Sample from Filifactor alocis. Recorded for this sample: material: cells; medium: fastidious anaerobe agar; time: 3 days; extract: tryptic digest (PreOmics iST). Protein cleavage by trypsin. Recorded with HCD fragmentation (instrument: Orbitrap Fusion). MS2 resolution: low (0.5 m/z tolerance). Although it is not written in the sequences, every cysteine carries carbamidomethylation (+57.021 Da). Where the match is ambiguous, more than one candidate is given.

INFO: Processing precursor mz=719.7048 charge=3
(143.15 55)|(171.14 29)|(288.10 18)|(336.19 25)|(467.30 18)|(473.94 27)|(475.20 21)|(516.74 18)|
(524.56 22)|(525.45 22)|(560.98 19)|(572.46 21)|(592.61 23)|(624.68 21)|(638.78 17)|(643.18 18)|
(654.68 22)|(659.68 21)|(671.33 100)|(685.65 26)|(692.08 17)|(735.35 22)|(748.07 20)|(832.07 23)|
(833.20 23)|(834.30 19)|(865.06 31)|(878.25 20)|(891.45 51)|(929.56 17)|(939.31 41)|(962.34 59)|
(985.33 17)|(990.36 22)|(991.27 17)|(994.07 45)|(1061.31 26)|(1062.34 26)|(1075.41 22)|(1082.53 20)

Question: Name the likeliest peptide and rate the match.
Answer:
1. GLEEAM[Oxidation]QHGILAGYPVTNIK, very high, 99%

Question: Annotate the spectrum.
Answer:
ion	m/z
a2	143.15
b2	171.14
y6^2+	336.19
y4	475.20
y6	671.33
y13^2+	692.08
y16^2+	865.06
y8	891.45
y17^2+	929.56
y9	962.34
y18^2+	994.07
y10	1075.41
b10	1082.53

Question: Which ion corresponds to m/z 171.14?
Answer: m/z 171.14 is due to b2, that is, the first 2 residues (GL), charge 1+.

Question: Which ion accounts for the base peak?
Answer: m/z 671.33 represents y6, namely the last 6 residues (PVTNIK), charge 1+.